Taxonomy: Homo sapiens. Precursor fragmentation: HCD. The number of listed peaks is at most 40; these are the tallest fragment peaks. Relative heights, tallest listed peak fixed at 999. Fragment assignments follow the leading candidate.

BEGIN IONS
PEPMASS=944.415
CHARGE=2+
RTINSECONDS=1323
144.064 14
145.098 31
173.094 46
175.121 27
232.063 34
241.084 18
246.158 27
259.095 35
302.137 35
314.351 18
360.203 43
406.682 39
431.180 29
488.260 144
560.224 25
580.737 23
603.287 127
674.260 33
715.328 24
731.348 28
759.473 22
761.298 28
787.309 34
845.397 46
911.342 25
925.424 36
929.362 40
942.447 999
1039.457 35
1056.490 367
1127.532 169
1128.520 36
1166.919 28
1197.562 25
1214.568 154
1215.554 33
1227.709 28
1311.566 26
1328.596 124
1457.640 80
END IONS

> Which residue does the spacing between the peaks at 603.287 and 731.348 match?
The spacing comes out at 128.061. That corresponds to glutamine (Q), residue mass 128.059.

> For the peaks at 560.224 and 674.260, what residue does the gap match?
The peaks are 114.036 apart, matching asparagine (N) with residue mass 114.043.

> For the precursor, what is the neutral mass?
The neutral mass is 1886.815 Da, from (m/z − 1.00728) × 2.

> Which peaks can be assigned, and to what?
ion	m/z
y1	175.121
y2	246.158
y3	360.203
y4	488.260
y5	603.287
y6	731.348
y7	845.397
y8	942.447
y9	1056.490
y10	1127.532
y11	1214.568
y12	1328.596
y13	1457.640
b2	173.094
b3	302.137
b4	431.180
b5	560.224
b6	674.260
b7	761.298
y8-NH3	925.424
y9-NH3	1039.457
y12-NH3	1311.566
b9-NH3	929.362
a2	145.098
internal EE-H2O	241.084
internal EE	259.095

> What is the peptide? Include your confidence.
{"TAEEENSANPNQDQNAR": 0.99}